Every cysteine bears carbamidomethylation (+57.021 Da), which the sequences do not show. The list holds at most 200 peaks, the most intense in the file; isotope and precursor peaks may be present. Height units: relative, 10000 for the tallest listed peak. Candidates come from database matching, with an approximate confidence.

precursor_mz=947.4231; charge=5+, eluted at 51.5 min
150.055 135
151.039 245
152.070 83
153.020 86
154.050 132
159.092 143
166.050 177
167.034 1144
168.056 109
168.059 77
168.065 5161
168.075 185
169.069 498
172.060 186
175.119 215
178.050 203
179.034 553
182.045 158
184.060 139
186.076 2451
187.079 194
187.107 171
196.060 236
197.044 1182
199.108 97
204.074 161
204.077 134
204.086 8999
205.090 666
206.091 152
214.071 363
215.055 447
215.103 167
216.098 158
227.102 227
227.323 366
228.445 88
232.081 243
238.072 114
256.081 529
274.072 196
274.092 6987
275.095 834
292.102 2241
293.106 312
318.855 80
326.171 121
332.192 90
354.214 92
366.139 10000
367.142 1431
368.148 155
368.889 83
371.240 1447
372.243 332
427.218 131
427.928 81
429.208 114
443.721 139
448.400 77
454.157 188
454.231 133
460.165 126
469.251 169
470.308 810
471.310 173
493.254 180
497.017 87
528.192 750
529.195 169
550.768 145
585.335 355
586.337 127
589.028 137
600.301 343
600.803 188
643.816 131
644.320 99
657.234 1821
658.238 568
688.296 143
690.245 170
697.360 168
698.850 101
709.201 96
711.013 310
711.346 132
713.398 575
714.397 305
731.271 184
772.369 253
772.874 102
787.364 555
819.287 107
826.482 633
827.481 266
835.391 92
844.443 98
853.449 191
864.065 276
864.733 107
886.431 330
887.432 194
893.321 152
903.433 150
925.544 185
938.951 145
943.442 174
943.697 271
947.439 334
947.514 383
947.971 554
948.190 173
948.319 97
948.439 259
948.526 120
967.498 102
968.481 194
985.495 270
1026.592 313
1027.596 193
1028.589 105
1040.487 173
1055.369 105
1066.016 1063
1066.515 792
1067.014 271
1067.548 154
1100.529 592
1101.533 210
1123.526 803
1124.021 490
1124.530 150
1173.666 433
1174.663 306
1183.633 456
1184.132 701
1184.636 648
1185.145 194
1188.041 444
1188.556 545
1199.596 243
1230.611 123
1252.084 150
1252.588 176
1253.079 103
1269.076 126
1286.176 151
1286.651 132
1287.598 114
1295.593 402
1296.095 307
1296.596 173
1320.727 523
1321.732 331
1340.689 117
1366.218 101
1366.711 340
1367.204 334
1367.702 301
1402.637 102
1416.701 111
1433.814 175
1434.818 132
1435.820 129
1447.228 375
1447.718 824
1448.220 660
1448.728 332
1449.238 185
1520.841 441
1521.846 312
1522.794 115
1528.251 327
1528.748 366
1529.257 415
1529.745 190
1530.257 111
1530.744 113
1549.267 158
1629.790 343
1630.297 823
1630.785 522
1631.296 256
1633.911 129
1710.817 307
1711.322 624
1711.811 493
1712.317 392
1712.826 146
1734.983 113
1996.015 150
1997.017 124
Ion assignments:
ox HexNAc-2H2O 168.065
ox HexNAc-2H2O+i 169.069
y1 175.119
ox HexNAc-H2O 186.076
ox HexNAc-H2O+i 187.079
b2 187.107
ox HexNAc 204.086
ox HexNAc+i 205.090
ox HexNAc+2i 206.091
DV internal 215.103
ox NeuAc-H2O 274.092
ox NeuAc-H2O+i 275.095
ox NeuAc 292.102
ox NeuAc+i 293.106
ox HexHexNAc 366.139
ox HexHexNAc+i 367.142
ox HexHexNAc+2i 368.148
y3 371.240
y3+i 372.243
y4 470.308
y4+i 471.310
ox Hex2HexNAc 528.192
ox Hex2HexNAc+i 529.195
y5 585.335
y5+i 586.337
ox HexHexNAcNeuAc 657.234
ox HexHexNAcNeuAc+i 658.238
y6 713.398
y6+i 714.397
y7 826.482
y7+i 827.481
y8 925.544
y9 1026.592
y9+i 1027.596
y10 1173.666
y10+i 1174.663
Y1²⁺ 1183.633
Y1²⁺+i 1184.132
Y1²⁺+2i 1184.636
Y1²⁺+3i 1185.145
y11 1320.727
y11+i 1321.732
y12 1433.814
y12+i 1434.818
y12+2i 1435.820
Y4²⁺ 1447.228
Y4²⁺+i 1447.718
Y4²⁺+2i 1448.220
Y4²⁺+3i 1448.728
y13 1520.841
y13+i 1521.846
Y5²⁺ 1528.251
Y5²⁺+i 1528.748
Y5²⁺+2i 1529.257
y14 1633.911
Candidate: VSN(HexNAc5Hex6NeuAc2)QTLSLFFTVLQDVPVR
Conf.: fairly high, 90%
Formula: C197H318N32O100; Monoisotopic mass: 4732.0782 Da; Mass error: +0.2 ppm; Intensity explained: 64%; Bonds covered: 14 of 18; Stretches of unproven order: V1-S2, N3-T5, P17-V18

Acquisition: Sample details: material: plasma. Cleaved with trypsin. Method used for fragmentation: HCD.